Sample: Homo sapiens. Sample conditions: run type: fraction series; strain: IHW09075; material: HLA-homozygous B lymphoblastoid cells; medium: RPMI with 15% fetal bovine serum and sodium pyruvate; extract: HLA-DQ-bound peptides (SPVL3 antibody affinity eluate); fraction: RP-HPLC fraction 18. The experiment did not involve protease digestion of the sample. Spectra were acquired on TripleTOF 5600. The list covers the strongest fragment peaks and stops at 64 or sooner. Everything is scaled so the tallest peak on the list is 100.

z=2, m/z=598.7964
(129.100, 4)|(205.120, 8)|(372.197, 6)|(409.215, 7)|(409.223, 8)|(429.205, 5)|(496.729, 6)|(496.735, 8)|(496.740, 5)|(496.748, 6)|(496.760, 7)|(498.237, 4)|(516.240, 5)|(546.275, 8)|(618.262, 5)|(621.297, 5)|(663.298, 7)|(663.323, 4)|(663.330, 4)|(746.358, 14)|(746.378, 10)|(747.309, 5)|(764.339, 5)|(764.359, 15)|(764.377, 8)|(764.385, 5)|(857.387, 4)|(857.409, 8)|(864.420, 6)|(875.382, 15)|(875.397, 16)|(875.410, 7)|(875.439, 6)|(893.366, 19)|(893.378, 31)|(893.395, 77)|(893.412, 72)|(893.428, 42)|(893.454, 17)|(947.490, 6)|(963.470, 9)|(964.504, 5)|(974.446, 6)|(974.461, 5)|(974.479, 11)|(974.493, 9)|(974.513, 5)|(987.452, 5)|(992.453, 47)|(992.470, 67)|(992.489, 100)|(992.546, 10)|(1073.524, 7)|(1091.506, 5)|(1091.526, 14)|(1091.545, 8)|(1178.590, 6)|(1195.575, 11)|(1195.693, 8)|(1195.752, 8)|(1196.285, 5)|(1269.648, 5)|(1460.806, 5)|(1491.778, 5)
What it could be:
  KDQGSFTEVVS: 0.99
PTMs: none; Calculated monoisotopic mass: 1195.5721 Da; Error: +5.1 ppm; Explained intensity: 31%; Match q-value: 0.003; Precursor neutral mass: 1195.578 Da
What each peak is: y2 = 205.120; b3 = 372.197; b4 = 429.205; b9(2+) = 496.740; b5-H2O = 498.237; b5 = 516.240; b10(2+) = 546.275; b6 = 663.298; y6-H2O = 663.330; b7-H2O = 746.358; b7-NH3 = 747.309; b7 = 764.359; b8-H2O = 875.382; b8 = 893.395; b9-H2O = 974.461; b9 = 992.470; b10-H2O = 1073.524; b10 = 1091.545